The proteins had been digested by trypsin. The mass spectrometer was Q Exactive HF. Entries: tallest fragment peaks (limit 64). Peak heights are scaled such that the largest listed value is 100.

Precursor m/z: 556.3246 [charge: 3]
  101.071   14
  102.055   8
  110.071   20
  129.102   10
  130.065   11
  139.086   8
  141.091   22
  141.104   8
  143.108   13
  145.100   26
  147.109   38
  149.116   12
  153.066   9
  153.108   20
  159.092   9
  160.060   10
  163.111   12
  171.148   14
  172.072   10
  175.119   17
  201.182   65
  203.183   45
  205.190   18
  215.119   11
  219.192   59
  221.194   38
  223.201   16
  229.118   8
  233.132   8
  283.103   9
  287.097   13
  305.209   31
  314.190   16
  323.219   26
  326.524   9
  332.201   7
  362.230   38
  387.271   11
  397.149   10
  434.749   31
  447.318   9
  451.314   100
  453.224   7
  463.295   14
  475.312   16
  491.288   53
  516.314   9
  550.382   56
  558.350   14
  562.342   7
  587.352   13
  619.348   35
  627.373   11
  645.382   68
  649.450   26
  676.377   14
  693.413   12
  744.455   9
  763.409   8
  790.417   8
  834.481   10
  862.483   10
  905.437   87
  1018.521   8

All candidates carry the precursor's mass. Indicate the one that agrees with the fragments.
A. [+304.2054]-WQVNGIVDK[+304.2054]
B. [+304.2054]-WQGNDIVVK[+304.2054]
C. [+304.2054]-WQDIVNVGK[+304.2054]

B fits best. Number of matched b and y ions: 3 for A, 9 for B and 3 for C.

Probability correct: 99%
Assigned peaks: imm Q (101.07), imm W (159.09), internal GND (287.10), intact tag (305.21), y1+ (451.31), a1+ (463.30), b1+ (491.29), y2+ (550.38), b2+ (619.35), y3+ (649.45), b3+ (676.38), b4+ (790.42), b5+ (905.44), b6+ (1018.52)